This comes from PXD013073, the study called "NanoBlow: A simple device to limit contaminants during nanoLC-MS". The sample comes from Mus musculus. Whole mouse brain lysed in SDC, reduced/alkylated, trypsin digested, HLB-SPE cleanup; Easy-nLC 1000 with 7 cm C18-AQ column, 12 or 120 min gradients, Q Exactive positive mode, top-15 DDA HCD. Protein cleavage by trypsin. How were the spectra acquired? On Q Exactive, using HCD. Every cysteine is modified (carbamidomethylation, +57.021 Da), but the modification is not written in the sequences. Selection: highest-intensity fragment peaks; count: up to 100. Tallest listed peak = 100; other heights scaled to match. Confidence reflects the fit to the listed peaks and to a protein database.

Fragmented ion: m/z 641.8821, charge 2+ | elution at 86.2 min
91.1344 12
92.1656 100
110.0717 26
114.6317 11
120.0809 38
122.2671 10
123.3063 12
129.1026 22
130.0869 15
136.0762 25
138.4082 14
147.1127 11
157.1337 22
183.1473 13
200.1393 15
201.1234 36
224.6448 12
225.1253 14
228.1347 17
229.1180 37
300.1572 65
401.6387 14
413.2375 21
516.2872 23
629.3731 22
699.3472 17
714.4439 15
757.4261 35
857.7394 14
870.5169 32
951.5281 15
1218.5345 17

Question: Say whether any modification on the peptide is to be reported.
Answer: No reportable modification.

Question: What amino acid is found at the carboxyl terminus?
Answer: The residue is arginine (R).

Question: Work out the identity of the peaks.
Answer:
  516.29 y5
  629.37 y6 +L
  757.43 y7 +Q
  870.52 y8 +L
  229.12 b2 +DL
  300.16 b3 +A
  413.24 b4 +I
  201.12 a2

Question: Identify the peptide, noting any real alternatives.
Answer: {"DLAILQLGNGIR": "confident"}

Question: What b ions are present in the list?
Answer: b2, b3 and b4.